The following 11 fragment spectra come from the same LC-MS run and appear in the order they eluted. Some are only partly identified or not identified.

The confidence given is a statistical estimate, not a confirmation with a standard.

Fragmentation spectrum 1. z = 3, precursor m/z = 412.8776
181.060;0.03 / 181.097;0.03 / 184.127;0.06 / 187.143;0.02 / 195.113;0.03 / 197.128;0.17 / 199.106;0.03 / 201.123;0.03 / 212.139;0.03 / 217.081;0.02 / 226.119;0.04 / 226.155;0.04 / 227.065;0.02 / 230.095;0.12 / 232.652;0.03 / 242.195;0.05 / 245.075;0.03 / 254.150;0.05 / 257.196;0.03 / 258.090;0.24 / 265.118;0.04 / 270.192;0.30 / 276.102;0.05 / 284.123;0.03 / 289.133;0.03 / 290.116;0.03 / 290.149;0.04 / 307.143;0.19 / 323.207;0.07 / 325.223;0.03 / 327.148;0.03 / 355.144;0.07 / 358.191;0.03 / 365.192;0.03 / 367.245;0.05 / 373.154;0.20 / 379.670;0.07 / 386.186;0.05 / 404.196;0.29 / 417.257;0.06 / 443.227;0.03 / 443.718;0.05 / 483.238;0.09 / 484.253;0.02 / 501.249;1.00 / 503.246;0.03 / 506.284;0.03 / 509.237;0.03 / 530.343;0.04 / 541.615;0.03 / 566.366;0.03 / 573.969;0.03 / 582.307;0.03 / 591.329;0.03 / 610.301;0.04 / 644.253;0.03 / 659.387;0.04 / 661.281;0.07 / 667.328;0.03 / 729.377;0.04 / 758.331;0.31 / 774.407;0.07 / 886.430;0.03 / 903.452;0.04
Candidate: GPT[Dehydrated]IKPC[Carbamidomethyl]PPC[Carbamidomethyl]K
Estimated probability: 85%
Alternative assignments: none close
PTMs: dehydration on T3, carbamidomethylation on C7 and carbamidomethylation on C10
Bonds covered: 6 of 10
Assignments: y(4) 501.249 | y(6) 758.331 | y(3) 404.196 | internal PC[Carbamidomethyl] 258.090 | y(2) 307.143 | internal T[Dehydrated]I 197.128 | internal PC[Carbamidomethyl]-28 230.095 | y(4)-18 483.238 | internal PC[Carbamidomethyl]P 355.144 | y(5) 661.281 | y(6)^2 379.670 | y(3)-18 386.186 | y(7)^2 443.718 | internal KP 226.155 | y(5)-17 644.253 | internal PP 195.113 | y(7) 886.430 | internal T[Dehydrated]IK 325.223 | y(2)-18 289.133 | y(2)-17 290.116 | internal PT[Dehydrated] 181.097

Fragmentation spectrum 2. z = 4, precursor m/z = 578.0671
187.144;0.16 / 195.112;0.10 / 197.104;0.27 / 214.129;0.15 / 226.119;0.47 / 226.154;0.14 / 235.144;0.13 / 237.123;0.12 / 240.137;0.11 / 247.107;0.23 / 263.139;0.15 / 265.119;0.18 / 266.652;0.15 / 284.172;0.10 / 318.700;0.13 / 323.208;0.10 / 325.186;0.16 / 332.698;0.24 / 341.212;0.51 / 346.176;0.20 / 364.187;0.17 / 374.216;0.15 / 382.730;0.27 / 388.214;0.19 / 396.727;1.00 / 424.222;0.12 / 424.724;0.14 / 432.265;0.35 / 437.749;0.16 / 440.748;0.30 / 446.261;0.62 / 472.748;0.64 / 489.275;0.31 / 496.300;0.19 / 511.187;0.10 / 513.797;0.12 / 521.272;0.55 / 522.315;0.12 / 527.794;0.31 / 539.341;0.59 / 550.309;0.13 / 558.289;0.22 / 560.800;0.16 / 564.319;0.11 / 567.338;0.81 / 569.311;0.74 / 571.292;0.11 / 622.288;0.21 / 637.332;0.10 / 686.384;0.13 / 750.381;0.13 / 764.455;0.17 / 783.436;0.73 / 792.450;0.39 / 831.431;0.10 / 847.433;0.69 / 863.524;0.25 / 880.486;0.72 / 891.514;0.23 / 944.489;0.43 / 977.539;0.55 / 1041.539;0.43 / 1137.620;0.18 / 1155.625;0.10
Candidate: GRPK[Carbamidomethyl]APQVYTIPPPKEQM[Oxidation]AK
Estimated probability: 70%
Alternative assignments: none close
Assignments: b(7)^2 396.727 | b(5) 567.338 | b(10)-18^2 569.311 | y(7)-64 783.436 | y(8)-64 880.486 | y(7) 847.433 | y(8)^2 472.748 | b(8)^2 446.261 | a(5) 539.341 | y(9)-64 977.539 | y(9)^2 521.272 | internal PQ 226.119 | y(9) 1041.539 | y(8) 944.489 | b(7) 792.450 | b(9)^2 527.794 | y(9)-64^2 489.275 | y(8)-64^2 440.748 | b(2)-17 197.104 | a(8) 863.524 | b(6)^2 332.698 | b(8) 891.514 | internal YT-18 247.107 | y(5)-64 558.289 | y(5) 622.288 | internal VYT-18 346.176 | b(7)-17^2 388.214 | b(4) 496.300 | internal YT 265.119 | b(10)-18 1137.620 | internal VYT 364.187 | a(7) 764.455 | b(8)-17^2 437.749 | internal PQV 325.186 | b(2) 214.129 | internal VY 263.139 | internal PK 226.154 | y(7)^2 13C 424.724 | y(6) 750.381 | internal VY-28 235.144 | b(5)-17 550.309 | y(6)-64 686.384 | y(7)^2 424.222 | internal YT-28 237.123 | b(4)-17^2 240.137 | internal PPK 323.208 | internal PP 195.112 | b(10) 1155.625 | b(5)^2 284.172

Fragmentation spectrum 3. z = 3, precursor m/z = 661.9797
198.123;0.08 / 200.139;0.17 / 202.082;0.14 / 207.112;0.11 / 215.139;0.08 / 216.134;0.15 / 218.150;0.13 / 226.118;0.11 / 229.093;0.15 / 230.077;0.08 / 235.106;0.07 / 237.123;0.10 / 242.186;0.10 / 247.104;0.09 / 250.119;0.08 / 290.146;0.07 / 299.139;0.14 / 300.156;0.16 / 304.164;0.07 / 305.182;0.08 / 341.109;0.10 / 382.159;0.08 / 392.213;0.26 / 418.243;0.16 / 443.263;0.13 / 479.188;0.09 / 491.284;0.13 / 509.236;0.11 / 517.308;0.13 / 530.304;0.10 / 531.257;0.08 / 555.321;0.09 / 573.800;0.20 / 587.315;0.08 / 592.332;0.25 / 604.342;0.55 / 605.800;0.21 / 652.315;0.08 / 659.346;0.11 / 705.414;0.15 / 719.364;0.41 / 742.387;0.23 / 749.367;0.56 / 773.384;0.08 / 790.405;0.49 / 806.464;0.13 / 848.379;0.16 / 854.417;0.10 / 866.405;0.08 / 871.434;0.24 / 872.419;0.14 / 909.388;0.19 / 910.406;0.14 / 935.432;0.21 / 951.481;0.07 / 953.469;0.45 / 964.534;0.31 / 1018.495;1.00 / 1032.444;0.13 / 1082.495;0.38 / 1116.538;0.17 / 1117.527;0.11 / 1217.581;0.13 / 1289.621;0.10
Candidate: SKSNNYATYYADSVKDR at M+2
Estimated probability: 98%
Alternative assignments: none close
PTMs: none
Bonds covered: 11 of 16
Assignments: y(5) 604.342 | y(7) 790.405 | y(8) 953.469 | y(6) 719.364 | y(9) 1116.538 | b(8)-18 848.379 | y(3) 418.243 | b(2) 216.134 | y(4) 517.308 | y(10) 1217.581 | internal SNNY 479.188 | b(2)-18 198.123 | b(8) 866.405 | y(5)-17 587.315 | b(5) 531.257 | y(7)-17 773.384 | y(2) 290.146

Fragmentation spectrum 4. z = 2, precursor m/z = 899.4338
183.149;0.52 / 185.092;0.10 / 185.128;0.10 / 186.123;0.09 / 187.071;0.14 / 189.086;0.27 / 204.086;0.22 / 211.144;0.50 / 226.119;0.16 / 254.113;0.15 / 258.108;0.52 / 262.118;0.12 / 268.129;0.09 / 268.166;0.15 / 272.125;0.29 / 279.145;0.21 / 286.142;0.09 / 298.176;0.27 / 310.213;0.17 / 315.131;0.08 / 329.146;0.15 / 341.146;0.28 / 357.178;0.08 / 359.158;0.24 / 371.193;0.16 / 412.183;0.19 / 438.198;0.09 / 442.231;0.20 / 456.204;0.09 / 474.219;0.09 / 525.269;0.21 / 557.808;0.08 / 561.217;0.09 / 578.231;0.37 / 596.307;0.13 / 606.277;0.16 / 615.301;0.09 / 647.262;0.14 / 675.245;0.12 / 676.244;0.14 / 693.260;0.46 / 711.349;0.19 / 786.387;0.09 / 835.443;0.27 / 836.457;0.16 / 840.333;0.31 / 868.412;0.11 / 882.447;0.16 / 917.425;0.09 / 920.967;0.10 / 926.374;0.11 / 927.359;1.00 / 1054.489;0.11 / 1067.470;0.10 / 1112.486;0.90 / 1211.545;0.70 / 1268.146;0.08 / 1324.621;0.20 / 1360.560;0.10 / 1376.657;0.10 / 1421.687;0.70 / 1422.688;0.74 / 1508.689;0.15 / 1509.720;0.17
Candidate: TSTSPIVK[Carboxymethyl]SFNRNEC[Carbamidomethyl]
Estimated probability: 75%
Alternative assignments: none close
Assignments: y(8) 1112.486 | y(11) 13C 1422.688 | y(9) 1211.545 | y(11) 1421.687 | y(4) 578.231 | b(3)-18 272.125 | internal SPI 298.176 | b(2) 189.086 | b(4)-18 359.158 | y(10) 1324.621 | y(11)^2 711.349 | internal PIV 310.213 | y(9)^2 606.277 | y(12) 1508.689 | y(5)-17 675.245 | y(7) 926.374 | b(5)-18 456.204 | b(5) 474.219 | y(4)-17 561.217 | internal TSP-18 268.129 | internal TSP 286.142

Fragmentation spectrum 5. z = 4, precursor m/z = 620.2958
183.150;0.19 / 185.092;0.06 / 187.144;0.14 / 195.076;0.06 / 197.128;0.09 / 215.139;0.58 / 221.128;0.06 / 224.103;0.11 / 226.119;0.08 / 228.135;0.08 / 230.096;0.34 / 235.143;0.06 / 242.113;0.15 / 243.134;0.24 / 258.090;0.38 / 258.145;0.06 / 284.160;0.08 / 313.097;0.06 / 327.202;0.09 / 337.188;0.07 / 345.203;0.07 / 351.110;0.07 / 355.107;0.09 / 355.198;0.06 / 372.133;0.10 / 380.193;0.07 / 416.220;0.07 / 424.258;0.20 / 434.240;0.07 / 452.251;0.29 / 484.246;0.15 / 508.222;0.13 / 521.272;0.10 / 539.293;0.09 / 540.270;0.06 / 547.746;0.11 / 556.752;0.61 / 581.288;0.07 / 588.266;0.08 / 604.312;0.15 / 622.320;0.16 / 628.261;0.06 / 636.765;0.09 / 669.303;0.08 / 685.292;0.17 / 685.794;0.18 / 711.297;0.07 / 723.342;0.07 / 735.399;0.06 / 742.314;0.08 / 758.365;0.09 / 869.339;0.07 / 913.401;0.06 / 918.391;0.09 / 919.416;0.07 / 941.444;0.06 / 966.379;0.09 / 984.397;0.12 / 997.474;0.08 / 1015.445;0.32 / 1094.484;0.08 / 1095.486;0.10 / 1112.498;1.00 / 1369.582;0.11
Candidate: LEPSGPISTINPC[Carbamidomethyl]PPC[Carbamidomethyl]K[Carbamidomethyl]EC[Carbamidomethyl]HK
Estimated probability: 45%
Alternative assignments: LEPSGPISTINPC[Carbamidomethyl]PPC[Carbamidomethyl]KEC[Carbamidomethyl]H[Carbamidomethyl]K [20%]; LEPSGPISTINPC[Carbamidomethyl]PPC[Carbamidomethyl]KE[Carbamidomethyl]C[Carbamidomethyl]HK [5%]
Assignments (first sequence): y(8) 1112.498 | y(8)^2 556.752 | a(2) 215.139 | internal PC[Carbamidomethyl] 258.090 | internal PC[Carbamidomethyl]-28 230.096 | y(7) 1015.445 | internal PSGPI 452.251 | b(2) 243.134 | y(10)^2 13C 685.794 | y(10)^2 685.292 | b(5) 484.246 | internal PSG 242.113 | y(7)^2 508.222 | internal PSG-18 224.103 | y(8)-18^2 547.746 | y(10) 1369.582 | y(8)-18 13C 1095.486 | internal NPC[Carbamidomethyl] 372.133 | y(5) 758.365 | y(6) 918.391 | y(9)^2 636.765 | internal IN 228.135 | y(8)-18 1094.484 | internal PPC[Carbamidomethyl]K[Carbamidomethyl]E 669.303 | y(11)^2 742.314 | b(6) 581.288 | internal PC[Carbamidomethyl]K[Carbamidomethyl]EC[Carbamidomethyl]H 869.339 | internal PS 185.092 | internal SGPI 355.198

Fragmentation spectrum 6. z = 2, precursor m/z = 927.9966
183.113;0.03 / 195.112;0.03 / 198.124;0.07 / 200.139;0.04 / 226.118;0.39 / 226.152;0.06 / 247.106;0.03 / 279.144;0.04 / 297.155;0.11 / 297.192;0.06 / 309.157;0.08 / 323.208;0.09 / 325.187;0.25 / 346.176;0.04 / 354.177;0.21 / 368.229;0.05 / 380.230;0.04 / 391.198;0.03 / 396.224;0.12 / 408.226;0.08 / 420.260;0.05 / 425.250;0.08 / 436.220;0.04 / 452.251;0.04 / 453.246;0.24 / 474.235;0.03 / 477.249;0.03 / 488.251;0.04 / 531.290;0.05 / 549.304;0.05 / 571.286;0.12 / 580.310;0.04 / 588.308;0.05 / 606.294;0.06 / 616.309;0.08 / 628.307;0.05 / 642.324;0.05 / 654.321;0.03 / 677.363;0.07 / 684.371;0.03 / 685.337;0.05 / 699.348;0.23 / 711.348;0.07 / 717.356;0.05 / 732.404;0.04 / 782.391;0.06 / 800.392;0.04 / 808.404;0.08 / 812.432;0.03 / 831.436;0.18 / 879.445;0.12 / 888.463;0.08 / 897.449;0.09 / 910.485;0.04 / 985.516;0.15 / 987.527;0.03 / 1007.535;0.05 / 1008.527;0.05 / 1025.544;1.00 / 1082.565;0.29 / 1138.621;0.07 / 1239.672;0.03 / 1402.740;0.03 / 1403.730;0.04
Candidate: [Carbamidomethyl]-APQVYTIPPPKEQMAK
Estimated probability: 70%
Alternative assignments: none close
Assignments: y(9) 1025.544 | b(2) 226.118 | internal PQV 325.187 | b(4) 453.246 | b(6)-18 699.348 | b(3) 354.177 | y(7) 831.436 | internal PPK 323.208 | a(4) 425.250 | b(5) 616.309 | a(2) 198.124 | internal PPPKEQ 677.363 | y(10) 1138.621 | internal PPKEQM 711.348 | y(5) 606.294 | internal PPPK 420.260 | b(6) 717.356 | internal PKEQMA 685.337 | internal PPPKE 549.304 | internal PPKE 452.251 | y(2)-18 200.139 | internal PPKEQ 580.310 | internal PQVY 488.251 | b(4)-17 436.220 | y(12) 1402.740 | y(4) 477.249 | y(11) 1239.672 | b(7)-18 812.432 | internal QVY 391.198 | internal PP 195.112

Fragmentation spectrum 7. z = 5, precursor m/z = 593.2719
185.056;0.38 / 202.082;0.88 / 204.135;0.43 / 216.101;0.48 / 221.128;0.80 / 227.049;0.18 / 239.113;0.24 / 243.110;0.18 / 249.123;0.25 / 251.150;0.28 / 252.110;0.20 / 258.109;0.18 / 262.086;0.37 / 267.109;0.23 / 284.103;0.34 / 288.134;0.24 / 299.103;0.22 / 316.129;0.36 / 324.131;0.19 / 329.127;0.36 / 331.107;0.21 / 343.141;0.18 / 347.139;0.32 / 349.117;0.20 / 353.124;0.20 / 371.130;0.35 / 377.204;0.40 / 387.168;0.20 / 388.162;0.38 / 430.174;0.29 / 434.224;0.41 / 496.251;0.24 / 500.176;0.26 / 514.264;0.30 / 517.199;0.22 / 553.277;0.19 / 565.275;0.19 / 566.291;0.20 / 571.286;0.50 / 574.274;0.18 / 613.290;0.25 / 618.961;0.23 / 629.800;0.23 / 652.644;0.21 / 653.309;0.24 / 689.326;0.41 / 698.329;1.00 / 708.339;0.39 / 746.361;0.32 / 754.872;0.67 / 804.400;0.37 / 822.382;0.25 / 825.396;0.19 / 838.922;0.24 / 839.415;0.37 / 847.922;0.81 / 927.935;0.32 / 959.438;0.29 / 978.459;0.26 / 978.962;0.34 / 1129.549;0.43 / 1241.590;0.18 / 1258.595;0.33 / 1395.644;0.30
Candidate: SNWEAGNTFTC[Carbamidomethyl]SVLHEGLHNH[Carbamidomethyl]HTEK
Estimated probability: 35%
Alternative assignments: SNWEAGNTFTC[Carbamidomethyl]SVLHEGLHNHH[Carbamidomethyl]TEK [20%]; SNWEAGNTFTC[Carbamidomethyl]SVLHEGLHNHHTEK[Carbamidomethyl] [10%]; SNWEAGNTFTC[Carbamidomethyl]SVLHEGLHNHHTE[Carbamidomethyl]K [10%]
Assignments (first sequence): y(11)^2 698.329 | b(2) 202.082 | y(14)^2 847.922 | y(12)^2 754.872 | y(9) 1129.549 | y(11)-18^2 689.326 | y(3) 377.204 | y(5) 708.339 | b(3) 388.162 | b(2)-17 185.056 | y(13)^2 804.400 | y(14)-17^2 839.415 | internal TC[Carbamidomethyl] 262.086 | internal C[Carbamidomethyl]SV-18 329.127 | internal WE 316.129 | b(3)-17 371.130 | y(16)^2 13C 978.962 | y(10) 1258.595 | internal C[Carbamidomethyl]SV 347.139 | y(15)^2 927.935 | y(12)-17^2 746.361 | y(11) 1395.644 | y(4) 514.264 | y(7) 959.438 | internal NWE 430.174 | internal LH 251.150 | b(4)-17 500.176 | y(16)^2 978.459 | y(4)-17^2 249.123 | y(6) 822.382 | internal HT 239.113 | y(4)-18 496.251 | internal WE-28 288.134 | y(14)-18^2 838.922 | y(15)^3 618.961 | internal HE 267.109 | y(10)^2 629.800 | b(4) 517.199 | internal TC[Carbamidomethyl]S-18 331.107 | y(16)^3 652.644 | internal WEA 387.168 | internal HN 252.110 | internal TC[Carbamidomethyl]S 349.117 | internal HEG 324.131 | y(9)^2 565.275 | internal EAG 258.109 | internal AGN 243.110

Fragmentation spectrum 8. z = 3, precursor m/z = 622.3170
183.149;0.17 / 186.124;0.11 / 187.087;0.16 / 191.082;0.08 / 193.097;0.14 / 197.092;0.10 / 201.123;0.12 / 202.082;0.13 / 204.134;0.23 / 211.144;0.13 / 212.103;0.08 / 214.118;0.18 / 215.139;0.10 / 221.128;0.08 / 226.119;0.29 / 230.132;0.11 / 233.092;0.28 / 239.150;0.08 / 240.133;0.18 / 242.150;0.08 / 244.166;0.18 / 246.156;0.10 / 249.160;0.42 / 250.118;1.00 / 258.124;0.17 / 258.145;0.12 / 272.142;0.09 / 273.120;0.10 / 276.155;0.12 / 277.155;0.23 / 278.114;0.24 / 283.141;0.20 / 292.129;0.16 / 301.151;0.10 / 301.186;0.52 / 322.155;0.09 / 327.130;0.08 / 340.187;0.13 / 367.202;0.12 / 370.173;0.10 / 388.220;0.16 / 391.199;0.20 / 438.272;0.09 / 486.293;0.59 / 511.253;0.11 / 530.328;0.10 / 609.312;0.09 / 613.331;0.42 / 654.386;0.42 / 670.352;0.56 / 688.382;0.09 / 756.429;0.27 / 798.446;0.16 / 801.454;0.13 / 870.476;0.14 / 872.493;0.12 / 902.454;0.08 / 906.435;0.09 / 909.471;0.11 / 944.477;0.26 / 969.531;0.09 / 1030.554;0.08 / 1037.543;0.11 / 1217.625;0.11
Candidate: NYLAWYQQKPGQSPK[Carbamidomethyl]
Estimated probability: 65%
Alternative assignments: none close
Assignments: a(2) 250.118 | y(6) 670.352 | y(2) 301.186 | b(2) 278.114 | y(1) 204.134 | internal PGQ 283.141 | b(3) 391.199 | y(3) 388.220 | y(7) 798.446 | y(8)-17 909.471 | y(9)-17 1037.543 | y(10) 1217.625 | y(1)-18 186.124 | internal GQS 273.120 | internal PGQS 370.173 | y(10)^2 609.312

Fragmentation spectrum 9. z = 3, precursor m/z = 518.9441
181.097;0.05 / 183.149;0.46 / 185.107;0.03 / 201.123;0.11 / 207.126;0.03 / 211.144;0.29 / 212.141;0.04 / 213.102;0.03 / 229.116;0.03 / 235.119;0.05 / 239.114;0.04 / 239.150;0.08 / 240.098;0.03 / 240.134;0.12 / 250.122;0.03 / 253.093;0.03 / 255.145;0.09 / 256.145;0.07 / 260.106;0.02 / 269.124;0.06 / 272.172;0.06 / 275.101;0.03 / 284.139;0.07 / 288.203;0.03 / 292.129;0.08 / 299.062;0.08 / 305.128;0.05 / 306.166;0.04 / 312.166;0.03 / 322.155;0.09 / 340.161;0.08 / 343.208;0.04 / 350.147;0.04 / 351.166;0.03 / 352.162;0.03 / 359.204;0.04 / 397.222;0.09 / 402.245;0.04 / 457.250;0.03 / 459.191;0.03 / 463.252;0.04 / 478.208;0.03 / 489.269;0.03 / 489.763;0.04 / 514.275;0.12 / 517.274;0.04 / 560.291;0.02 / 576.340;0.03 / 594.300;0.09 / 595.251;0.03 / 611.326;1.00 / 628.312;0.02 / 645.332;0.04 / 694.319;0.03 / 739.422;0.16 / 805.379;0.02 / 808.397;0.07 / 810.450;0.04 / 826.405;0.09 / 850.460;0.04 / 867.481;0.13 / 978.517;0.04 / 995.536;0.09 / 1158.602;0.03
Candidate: [Delta:H(2)C(2)]-LAWYQQKPGNAPR
Estimated probability: 85%
Alternative assignments: none close
PTMs: an acetaldehyde adduct on the N-terminus
Bonds covered: 10 of 12
Assignments: y(6) 611.326 | a(2) 183.149 | b(2) 211.144 | y(7) 739.422 | y(8) 867.481 | y(5) 514.275 | y(2)-17 255.145 | y(6)-17 594.300 | b(3) 397.222 | y(9) 995.536 | internal YQ 292.129 | internal PGNA 340.161 | internal PGN 269.124 | y(2) 272.172 | y(9)-17^2 489.763 | y(6)^2 306.166 | y(9)-17 978.517 | y(8)-17 850.460 | y(3) 343.208 | y(10) 1158.602 | y(4) 457.250 | internal WYQ 478.208 | b(4) 560.291

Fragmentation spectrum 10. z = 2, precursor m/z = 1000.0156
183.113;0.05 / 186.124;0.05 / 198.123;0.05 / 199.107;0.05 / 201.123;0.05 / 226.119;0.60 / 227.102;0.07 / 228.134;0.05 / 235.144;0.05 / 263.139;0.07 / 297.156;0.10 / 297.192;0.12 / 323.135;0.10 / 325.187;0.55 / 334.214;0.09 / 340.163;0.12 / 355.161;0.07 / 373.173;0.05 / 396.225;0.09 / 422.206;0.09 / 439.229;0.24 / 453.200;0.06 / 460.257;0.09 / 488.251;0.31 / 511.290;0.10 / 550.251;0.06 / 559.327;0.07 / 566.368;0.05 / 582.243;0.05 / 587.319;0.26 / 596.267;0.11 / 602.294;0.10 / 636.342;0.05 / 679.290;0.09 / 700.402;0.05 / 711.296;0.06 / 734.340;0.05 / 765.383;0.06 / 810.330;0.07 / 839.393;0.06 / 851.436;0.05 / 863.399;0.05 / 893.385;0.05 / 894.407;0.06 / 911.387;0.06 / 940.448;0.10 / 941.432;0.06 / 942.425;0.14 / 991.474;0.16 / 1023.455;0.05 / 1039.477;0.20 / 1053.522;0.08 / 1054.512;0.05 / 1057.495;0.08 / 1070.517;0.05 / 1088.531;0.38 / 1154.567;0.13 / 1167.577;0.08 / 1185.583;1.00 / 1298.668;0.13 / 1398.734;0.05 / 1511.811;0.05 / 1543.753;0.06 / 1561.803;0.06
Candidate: [Carbamyl]-APQVYVLPPPEEEMTKK
Estimated probability: 85%
Alternative assignments: none close
PTMs: carbamylation on the N-terminus
Bonds covered: 9 of 16
Assignments: y(10) 1185.583 | internal PQV 325.187 | y(9) 1088.531 | internal PQVY 488.251 | internal PQVYV 587.319 | b(4) 439.229 | y(8) 991.474 | y(11) 1298.668 | b(3) 340.163 | b(3)-17 323.135 | b(5) 602.294 | b(4)-17 422.206 | internal PPPEEE 679.290 | y(10)-18 1167.577 | y(6) 765.383 | internal PPPEE 550.251 | internal PPEE 453.200 | y(9)-18 1070.517 | internal PQVYVL 700.402 | internal PPEEE 582.243 | y(5) 636.342

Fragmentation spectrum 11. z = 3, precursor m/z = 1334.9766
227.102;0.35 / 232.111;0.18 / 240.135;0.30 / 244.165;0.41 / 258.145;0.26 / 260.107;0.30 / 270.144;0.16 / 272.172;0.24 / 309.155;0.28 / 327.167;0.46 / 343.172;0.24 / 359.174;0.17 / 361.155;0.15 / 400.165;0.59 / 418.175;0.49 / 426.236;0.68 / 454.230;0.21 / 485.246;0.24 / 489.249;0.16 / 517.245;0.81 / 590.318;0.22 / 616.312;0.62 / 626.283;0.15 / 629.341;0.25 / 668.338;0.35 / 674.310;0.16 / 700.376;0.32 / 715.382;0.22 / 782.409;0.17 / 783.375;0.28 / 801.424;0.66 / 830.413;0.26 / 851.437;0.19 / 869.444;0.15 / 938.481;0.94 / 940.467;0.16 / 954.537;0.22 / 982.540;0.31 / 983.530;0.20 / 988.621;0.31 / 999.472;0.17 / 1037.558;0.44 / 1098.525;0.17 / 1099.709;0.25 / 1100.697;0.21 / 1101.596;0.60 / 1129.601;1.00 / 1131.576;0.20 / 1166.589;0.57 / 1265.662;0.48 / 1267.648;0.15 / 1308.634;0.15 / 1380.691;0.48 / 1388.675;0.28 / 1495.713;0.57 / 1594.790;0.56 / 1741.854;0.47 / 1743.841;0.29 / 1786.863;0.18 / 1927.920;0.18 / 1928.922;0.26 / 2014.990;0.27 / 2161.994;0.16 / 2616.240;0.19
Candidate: [Carbamidomethyl]-VTC[Carbamidomethyl]VVVDISKDDPEVQFSWFVDDVEVHTAQTQPR
Estimated probability: 70%
Alternative assignments: none close
Assignments: y(8) 938.481 | b(4) 517.245 | y(7) 801.424 | b(5) 616.312 | b(3)-18 400.165 | y(13) 1495.713 | y(10) 1166.589 | y(14) 1594.790 | b(3) 418.175 | y(11) 1265.662 | y(12) 1380.691 | y(15) 1741.854 | internal TQP 327.167 | y(9) 1037.558 | internal PE 227.102 | y(6) 700.376 | b(2)-18 240.135 | internal C[Carbamidomethyl]V 260.107 | y(30)^2 1743.841 | internal TQP-18 309.155 | b(12) 1388.675 | b(7) 830.413 | b(2) 258.145 | y(16) 13C 1928.922 | y(5) 629.341 | y(2) 272.172 | b(6) 715.382 | internal PEVQ 454.230 | y(16) 1927.920 | internal C[Carbamidomethyl]V-28 232.111 | y(17)-17^2 999.472 | internal C[Carbamidomethyl]VV 359.174 | a(4) 489.249 | internal TC[Carbamidomethyl]V 361.155

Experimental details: Enzymatic digestion was performed using trypsin. The fragmentation method was HCD, and the measurements were made on Q Exactive.